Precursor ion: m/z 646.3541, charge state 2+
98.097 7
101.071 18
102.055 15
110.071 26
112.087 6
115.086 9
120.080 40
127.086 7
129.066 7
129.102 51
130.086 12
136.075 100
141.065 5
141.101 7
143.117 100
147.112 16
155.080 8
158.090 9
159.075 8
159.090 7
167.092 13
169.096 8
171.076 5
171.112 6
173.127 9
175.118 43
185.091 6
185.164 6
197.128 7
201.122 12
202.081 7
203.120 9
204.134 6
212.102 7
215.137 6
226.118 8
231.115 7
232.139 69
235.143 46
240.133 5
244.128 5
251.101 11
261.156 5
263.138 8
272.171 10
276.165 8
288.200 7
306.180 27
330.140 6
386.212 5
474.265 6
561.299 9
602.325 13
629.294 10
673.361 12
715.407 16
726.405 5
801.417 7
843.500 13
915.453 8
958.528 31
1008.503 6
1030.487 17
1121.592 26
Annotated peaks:
- imm(Q), 101.071
- imm(E), 102.055
- imm(R-NH3), 112.087
- imm(Y), 136.075
- a1+, 143.117
- y1-NH3+, 158.090
- b1+, 171.112
- y1+, 175.118
- int(DK), 244.128
- a2+, 306.180
- y4+, 474.265
- y9++, 561.299
- y5+, 602.325
- y6+, 715.407
- b6-NH3+, 801.417
- y7+, 843.500
- y8+, 958.528
- y9+, 1121.592
Sequence: (cam)-IYDKLQEVAR (0.85); something else (0.15)
Modified residues: carbamidomethylation on the N-terminus
Formula: C57H94N16O18
Calculated monoisotopic mass: 1290.6932 Da
Mass error: +0.3 ppm
Share of listed intensity explained: 44%
Bonds covered: 7 of 9
Protein: Long-chain acyl-CoA synthetase 4 (U5TS58)
Protein's organism: Phaeodactylum tricornutum
Neutral mass: 1290.694 Da

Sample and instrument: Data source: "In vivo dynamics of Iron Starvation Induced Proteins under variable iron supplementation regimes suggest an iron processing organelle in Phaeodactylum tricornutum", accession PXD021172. The sample was obtained from Phaeodactylum tricornutum. Recorded for this sample: material: cells. The protease here was trypsin. The instrument in this experiment was Q Exactive Plus.